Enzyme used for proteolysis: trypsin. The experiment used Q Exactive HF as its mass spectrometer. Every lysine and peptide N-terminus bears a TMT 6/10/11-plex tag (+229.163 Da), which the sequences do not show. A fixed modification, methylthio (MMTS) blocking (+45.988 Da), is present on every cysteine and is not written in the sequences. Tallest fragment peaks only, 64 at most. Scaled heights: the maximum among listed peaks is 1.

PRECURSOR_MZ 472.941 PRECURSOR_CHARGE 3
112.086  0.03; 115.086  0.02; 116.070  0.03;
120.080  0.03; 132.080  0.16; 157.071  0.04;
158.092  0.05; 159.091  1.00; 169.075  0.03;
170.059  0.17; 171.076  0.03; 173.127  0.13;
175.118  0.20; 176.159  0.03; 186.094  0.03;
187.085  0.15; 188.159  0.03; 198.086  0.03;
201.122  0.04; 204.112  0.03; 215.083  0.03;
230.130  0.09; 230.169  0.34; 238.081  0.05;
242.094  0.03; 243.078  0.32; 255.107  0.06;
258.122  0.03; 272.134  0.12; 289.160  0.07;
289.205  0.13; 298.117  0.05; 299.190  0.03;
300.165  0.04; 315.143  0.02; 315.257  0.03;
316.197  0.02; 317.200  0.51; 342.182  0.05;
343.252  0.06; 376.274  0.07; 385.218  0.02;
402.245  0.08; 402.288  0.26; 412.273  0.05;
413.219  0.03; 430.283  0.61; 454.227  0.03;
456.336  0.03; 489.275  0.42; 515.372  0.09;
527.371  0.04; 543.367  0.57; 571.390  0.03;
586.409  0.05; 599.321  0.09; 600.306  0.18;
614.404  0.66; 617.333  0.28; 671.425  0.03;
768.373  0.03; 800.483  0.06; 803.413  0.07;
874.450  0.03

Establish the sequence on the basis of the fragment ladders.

Charge 3+ and m/z 472.941 put the neutral mass of the precursor at 1415.801 Da.

y ions, from the C-terminus, starting at water plus a proton (19.018):
y1 175.118: +156.100 = R
y2 289.160: +114.042 = N
y3 402.245: +113.085 = L/I
y4 489.275: +87.030 = S
y5 617.333: +128.058 = Q
y6 803.413: +186.080 = W
y7 874.450: +71.037 = A
From the last y ion to the intact peptide (MH+): 542.36 = unidentified residues

b ladder as read from the N-terminus, with a proton (1.007) as the base:
b1 317.200: +316.193 = S with the terminal +229.16
b2 430.283: +113.083 = L/I
b3 543.367: +113.084 = L/I
b4 614.404: +71.037 = A
b5 800.483: +186.079 = W

The match is SLLAWQSLNR (calculated mass 1415.809 Da). The masses do not tell L from I, so that choice is not read from the ladders.

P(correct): 0.99
What each peak is:
| m/z | ion |
|---|---|
| 175.118 | y1 |
| 289.160 | y2 |
| 402.245 | y3 |
| 489.275 | y4 |
| 617.333 | y5 |
| 803.413 | y6 |
| 874.450 | y7 |
| 317.200 | b1 |
| 430.283 | b2 |
| 543.367 | b3 |
| 614.404 | b4 |
| 800.483 | b5 |
| 158.092 | y1-NH3 |
| 272.134 | y2-NH3 |
| 385.218 | y3-NH3 |
| 599.321 | y5-H2O |
| 600.306 | y5-NH3 |
| 300.165 | y5-H2O^2 |
| 412.273 | b2-H2O |
| 289.205 | a1 |
| 402.288 | a2 |
| 515.372 | a3 |
| 586.409 | a4 |
| 173.127 | internal-SL-CO |
| 201.122 | internal-SL |
| 258.122 | internal-AW |
| 315.143 | internal-WQ |
| 112.086 | immonium R-NH3 |
| 159.091 | immonium W |
| 230.169 | intact tag |